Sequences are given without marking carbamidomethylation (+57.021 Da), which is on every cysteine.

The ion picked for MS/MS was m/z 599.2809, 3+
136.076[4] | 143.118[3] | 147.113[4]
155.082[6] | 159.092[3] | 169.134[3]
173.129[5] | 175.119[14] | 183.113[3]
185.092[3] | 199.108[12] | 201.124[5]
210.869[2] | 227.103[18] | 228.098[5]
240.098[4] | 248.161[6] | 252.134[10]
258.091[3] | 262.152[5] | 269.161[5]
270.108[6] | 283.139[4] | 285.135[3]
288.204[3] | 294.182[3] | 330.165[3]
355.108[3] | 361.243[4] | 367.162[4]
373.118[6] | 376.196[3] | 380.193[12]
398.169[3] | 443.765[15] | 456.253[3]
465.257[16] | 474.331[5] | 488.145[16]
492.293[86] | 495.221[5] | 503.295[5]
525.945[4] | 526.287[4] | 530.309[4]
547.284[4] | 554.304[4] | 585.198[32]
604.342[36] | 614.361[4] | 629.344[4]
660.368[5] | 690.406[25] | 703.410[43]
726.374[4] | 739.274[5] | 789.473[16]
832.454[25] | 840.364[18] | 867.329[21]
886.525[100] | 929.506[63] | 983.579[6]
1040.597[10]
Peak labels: 175.119 (y1), 185.092 (a2), 252.134 (internal PPG), 283.139 (internal PGQ), 330.165 (internal EVT), 355.108 (b3-H2O), 367.162 (internal DPPG), 373.118 (b3), 380.193 (internal PPGQ), 456.253 (y8-H2O²⁺), 465.257 (y8²⁺), 488.145 (b4), 503.295 (y4), 585.198 (b5), 604.342 (y5), 703.410 (y6), 739.274 (b7), 832.454 (y7), 867.329 (b8), 929.506 (y8)
Best candidate: DPCDPPGQPEVTNITR
Confidence: high
Alternative assignments: nothing close
Mods: only the fixed ones
Theoretical neutral mass: 1794.8207 Da
Cleavages seen: 10 of 15
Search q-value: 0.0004
Precursor neutral mass: 1794.821 Da
Order taken from the database: D1-C3, P6-G7, N13-T15

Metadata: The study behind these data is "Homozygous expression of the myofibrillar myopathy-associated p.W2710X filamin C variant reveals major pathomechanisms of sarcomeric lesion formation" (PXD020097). The sample under study is from Mus musculus. Sample details: material: soleus muscle fiber sarcoplasm, laser-microdissected; extract: tryptic digest. The proteins underwent trypsin digestion. Note that the instrument was Q Exactive.